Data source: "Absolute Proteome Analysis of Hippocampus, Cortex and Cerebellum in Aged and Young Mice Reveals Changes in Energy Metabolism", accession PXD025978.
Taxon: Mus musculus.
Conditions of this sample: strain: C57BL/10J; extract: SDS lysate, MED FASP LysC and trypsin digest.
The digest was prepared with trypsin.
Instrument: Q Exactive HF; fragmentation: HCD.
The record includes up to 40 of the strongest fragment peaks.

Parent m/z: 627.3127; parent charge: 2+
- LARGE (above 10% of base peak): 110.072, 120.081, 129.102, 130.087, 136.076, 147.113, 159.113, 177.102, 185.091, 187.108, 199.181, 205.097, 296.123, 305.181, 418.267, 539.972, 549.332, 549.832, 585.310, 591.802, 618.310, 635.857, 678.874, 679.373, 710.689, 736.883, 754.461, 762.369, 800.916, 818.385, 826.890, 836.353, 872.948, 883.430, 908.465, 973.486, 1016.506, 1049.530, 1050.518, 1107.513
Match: GFSSDARDLSAK
Confidence: 90%
Not ruled out: none found
Elemental formula: C52H84N16O20
Calculated monoisotopic mass: 1252.6048 Da
Precursor mass error: +4.8 ppm
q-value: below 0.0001
Source protein: Parvalbumin alpha (Pvalb, P32848)
Protein's organism: Mus musculus
Observed mass: 1252.611 Da
Interpreted peaks: F immonium at 120.081; y(1)-H2O+ at 129.102; y(1)-NH3+ at 130.087; y(1)+ at 147.113; a(2)+ at 177.102; b(2)+ at 205.097; y(3)+ at 305.181; y(4)+ at 418.267; p-H2O++ at 618.310; b(8)+ at 836.353; y(10)+ at 1049.530; b(11)+ at 1107.513